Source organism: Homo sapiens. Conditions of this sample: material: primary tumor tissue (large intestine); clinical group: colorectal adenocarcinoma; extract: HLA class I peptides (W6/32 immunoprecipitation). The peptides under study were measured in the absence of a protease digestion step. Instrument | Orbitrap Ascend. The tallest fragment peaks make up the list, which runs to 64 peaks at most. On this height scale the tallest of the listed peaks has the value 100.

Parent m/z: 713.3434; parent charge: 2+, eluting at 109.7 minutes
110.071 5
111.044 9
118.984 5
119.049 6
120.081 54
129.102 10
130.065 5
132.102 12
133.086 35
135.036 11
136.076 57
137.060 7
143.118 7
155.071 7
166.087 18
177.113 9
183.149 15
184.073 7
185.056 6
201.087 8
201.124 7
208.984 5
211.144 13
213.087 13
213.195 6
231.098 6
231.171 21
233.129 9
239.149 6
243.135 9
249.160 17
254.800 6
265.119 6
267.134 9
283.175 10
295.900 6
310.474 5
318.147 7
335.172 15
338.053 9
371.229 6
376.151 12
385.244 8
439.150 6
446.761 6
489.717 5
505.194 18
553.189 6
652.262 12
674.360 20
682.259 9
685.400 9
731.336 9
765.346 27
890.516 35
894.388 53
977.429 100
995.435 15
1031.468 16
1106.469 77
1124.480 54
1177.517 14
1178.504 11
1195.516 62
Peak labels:
  132.102 y1
  231.171 y2
  652.262 b5
  765.346 b6
  894.388 b7
  995.435 b8
  1124.480 b9
  1195.516 b10
  977.429 b8-H2O
  1106.469 b9-H2O
  201.087 internal EA
  213.087 internal ET-H2O
  231.098 internal ET
  243.135 internal EI
  376.151 internal PYD
  505.194 internal PYDE
  120.081 imm F
  136.076 imm Y
Proposed peptide: FPYDEIETEAVL
Confidence: 98%
Competing matches: -
Chemical formula: C66H96N12O23
Calculated mass: 1424.6711 Da
Error: +0.8 ppm
Explained intensity: 57%
Backbone bonds with an ion: 7 of 11
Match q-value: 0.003
Organism: Homo sapiens
Neutral mass: 1424.672 Da